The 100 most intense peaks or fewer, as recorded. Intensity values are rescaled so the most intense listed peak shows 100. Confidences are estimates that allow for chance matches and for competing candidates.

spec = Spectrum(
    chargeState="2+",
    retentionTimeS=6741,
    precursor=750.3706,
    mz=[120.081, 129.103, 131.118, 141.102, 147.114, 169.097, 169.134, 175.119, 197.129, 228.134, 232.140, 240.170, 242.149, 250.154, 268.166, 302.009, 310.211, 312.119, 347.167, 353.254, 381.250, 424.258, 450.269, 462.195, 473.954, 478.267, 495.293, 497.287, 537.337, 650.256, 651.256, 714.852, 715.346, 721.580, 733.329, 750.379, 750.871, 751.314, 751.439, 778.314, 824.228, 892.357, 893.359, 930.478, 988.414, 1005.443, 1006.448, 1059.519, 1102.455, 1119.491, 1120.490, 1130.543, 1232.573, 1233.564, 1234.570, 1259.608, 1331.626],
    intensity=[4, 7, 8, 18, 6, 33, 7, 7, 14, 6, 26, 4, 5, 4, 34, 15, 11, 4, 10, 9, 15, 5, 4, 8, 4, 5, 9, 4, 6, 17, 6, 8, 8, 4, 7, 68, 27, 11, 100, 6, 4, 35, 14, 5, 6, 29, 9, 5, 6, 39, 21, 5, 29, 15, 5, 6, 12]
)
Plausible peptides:
- APVLNLNQGMDN[Deamidated]GR [very high, 99%]
Monoisotopic mass: 1498.7198 Da; Mass error: +4.5 ppm; Share of listed intensity explained: 58%; Bonds covered: 12 of 13; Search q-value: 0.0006; Source protein: Starch-binding domain-containing protein 1 (STBD1, O95210); Location: 223-236; Observed mass: 1498.727 Da
Interpreted peaks: a2 141.102; b2 169.097; internal PV-CO 169.134; y1 175.119; internal PV 197.129; internal LN 228.134; y2 232.140; a3 240.170; b3-H2O 250.154; b3 268.166; internal PVL 310.211; y3 347.167; a4 353.254; b4 381.250; internal PVLN 424.258; y4 462.195; b5-NH3 478.267; b5 495.293; internal PVLNL 537.337; y6 650.256; y6 13C 651.256; y13++ 714.852; y7 778.314; y8 892.357; y8 13C 893.359; y9-NH3 988.414; y9 1005.443; y9 13C 1006.448; y10-NH3 1102.455; y10 1119.491; y10 13C 1120.490; y11 1232.573; y12 1331.626

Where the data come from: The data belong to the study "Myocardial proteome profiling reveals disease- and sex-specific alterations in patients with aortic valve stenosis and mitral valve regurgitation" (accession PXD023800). Sample: Homo sapiens. Conditions of this sample: run type: pooled QC; method: Q Exactive HF-X, label-free data-dependent acquisition, unfractionated. Digestion: trypsin. Acquired with HCD fragmentation.